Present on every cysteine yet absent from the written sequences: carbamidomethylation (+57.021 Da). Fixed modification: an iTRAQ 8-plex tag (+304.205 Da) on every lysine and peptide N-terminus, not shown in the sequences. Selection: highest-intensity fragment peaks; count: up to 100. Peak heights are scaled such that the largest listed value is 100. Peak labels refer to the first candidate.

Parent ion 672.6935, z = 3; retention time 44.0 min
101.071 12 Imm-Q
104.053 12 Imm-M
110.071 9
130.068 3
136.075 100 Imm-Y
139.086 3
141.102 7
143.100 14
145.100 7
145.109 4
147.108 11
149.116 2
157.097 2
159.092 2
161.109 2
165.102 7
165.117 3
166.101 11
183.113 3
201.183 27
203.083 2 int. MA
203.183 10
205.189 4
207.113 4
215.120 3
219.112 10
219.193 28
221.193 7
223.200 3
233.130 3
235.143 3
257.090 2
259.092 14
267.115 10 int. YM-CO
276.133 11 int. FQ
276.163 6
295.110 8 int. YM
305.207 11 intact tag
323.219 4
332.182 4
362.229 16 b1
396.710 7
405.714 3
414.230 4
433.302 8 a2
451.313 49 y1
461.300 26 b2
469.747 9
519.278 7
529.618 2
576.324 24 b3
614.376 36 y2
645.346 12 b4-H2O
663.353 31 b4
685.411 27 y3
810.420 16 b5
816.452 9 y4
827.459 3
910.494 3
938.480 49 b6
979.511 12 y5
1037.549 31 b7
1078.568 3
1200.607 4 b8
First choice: GVN[+0.9840]SFQVYMAYK (0.99)
Mods: deamidation on N3
Calculated mass: 2015.0648 Da
Mass error: -3.0 ppm
Share of listed intensity explained: 66%
Bond coverage: 11 of 11

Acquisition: Protease for the digest: trypsin. For these measurements the instrument was Q Exactive.